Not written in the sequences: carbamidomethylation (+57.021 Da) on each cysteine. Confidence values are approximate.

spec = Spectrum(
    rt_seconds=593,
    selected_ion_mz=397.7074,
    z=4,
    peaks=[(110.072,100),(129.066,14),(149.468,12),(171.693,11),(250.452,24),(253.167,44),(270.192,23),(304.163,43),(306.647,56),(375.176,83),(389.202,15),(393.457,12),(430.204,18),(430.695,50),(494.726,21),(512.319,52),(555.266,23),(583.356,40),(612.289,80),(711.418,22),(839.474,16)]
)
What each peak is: y2 = 304.16, y5 = 555.27, y6 = 612.29, y6++ = 306.65, y7++ = 375.18, y7+++ = 250.45, b2 = 270.19, b4 = 512.32, b5 = 583.36, b6 = 711.42, b7 = 839.47, y8-H2O++ = 430.20, y8-NH3++ = 430.70, y9-NH3++ = 494.73, b2-NH3 = 253.17, prec-NH3++++ = 393.46, immonium H = 110.07
Call: IRIEAQQHGGGHER, probability 0.99
PTMs: none
Elemental formula: C65H106N26O21
Bonds covered: 8 of 13
Species: Photorhabdus laumondii
Measured neutral mass: 1586.800 Da
Stretches of unproven order: I1-R2, I3-E4, G10-H12, E13-R14

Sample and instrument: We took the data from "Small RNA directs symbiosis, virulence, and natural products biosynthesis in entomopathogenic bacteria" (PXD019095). The specimen is from Photorhabdus laumondii. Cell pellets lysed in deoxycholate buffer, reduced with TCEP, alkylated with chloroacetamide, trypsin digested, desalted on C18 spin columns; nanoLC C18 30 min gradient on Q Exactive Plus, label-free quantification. enzyme=trypsin.